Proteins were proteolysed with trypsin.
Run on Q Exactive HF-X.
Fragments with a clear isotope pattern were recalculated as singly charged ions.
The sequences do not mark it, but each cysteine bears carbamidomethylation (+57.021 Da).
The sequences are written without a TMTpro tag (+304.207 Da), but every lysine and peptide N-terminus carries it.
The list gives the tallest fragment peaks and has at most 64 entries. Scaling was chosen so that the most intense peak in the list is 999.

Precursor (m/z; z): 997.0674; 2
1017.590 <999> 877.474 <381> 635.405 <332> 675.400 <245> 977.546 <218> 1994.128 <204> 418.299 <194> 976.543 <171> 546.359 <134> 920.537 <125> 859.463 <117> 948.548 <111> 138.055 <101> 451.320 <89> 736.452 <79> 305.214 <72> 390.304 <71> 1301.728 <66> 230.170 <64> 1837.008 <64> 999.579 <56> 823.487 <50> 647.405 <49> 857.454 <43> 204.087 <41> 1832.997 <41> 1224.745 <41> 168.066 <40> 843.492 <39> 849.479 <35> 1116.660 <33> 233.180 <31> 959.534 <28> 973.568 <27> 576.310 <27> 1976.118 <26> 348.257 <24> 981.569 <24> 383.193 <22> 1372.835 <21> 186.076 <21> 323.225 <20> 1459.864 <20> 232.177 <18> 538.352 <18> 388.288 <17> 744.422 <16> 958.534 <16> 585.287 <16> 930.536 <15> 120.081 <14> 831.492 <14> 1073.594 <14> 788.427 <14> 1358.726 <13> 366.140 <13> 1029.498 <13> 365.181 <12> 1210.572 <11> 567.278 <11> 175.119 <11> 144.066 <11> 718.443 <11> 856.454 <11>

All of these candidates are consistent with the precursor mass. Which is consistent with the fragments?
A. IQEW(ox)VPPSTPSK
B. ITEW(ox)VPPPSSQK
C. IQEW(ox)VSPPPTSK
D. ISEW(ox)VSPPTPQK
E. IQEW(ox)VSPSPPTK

A. Matched b and y ions by option: 16 for A, 3 for B, 11 for C, 3 for D and 9 for E.

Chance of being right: 90%
Labelled peaks: 451.320 [y1], 538.352 [y2], 635.405 [y3], 736.452 [y4], 823.487 [y5], 920.537 [y6], 1017.590 [y7], 1116.660 [y8], 788.427 [y11(2+)], 418.299 [b1], 546.359 [b2], 675.400 [b3], 877.474 [b4], 976.543 [b5], 1073.594 [b6], 1358.726 [b9], 718.443 [y4-H2O], 999.579 [y7-H2O], 859.463 [b4-H2O], 958.534 [b5-H2O], 390.304 [a1], 647.405 [a3], 849.479 [a4], 948.548 [a5], 383.193 [int. PPST], 567.278 [int. PPSTPS], 305.214 [tag ion]